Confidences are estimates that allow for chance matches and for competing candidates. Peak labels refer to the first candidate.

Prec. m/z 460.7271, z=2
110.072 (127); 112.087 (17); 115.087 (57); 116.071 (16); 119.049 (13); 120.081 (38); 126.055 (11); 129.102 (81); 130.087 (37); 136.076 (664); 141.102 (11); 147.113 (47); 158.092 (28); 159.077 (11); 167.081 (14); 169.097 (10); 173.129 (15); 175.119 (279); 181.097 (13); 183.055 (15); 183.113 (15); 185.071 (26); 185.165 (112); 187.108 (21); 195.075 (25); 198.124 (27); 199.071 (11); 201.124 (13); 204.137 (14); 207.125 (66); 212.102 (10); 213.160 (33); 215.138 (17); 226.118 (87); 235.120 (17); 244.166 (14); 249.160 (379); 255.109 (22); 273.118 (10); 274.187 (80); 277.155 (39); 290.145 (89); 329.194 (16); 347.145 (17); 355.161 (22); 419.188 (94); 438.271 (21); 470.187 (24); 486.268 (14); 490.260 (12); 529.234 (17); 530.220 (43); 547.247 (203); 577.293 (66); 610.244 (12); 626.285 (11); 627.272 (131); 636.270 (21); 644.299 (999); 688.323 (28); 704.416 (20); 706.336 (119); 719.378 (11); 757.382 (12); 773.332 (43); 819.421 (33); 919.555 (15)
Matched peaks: 175.119 (y1), 290.145 (y2), 419.188 (y3), 547.247 (y4), 644.299 (y5), 757.382 (y6), 277.155 (b2), 158.092 (y1-NH3), 273.118 (y2-NH3), 529.234 (y4-H2O), 530.220 (y4-NH3), 626.285 (y5-H2O), 627.272 (y5-NH3), 249.160 (a2), 198.124 (int(PQ-CO)), 226.118 (int(PQ)), 355.161 (int(PQE)), 470.187 (int(PQED)), 112.087 (imm R-NH3), 136.076 (imm Y)
What it could be: {"YLPQEDR": "firm"}
Precursor error: -0.3 ppm
Explained intensity: 69%
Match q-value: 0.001
Neutral mass: 919.440 Da
Specificity: one end was not made by the enzyme
Order not shown by the fragments: none

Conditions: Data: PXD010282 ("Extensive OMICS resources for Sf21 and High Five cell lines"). The study covers Spodoptera frugiperda and Trichoplusia ni. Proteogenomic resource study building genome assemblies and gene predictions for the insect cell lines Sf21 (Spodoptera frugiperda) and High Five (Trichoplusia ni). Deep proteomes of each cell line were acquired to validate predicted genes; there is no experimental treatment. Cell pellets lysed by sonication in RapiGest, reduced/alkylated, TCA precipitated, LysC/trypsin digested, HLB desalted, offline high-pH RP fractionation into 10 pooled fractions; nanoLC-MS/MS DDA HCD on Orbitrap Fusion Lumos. Proteins were proteolysed with trypsin. Fragment m/z values are singly charged equivalents where a charge could be assigned, and as recorded otherwise.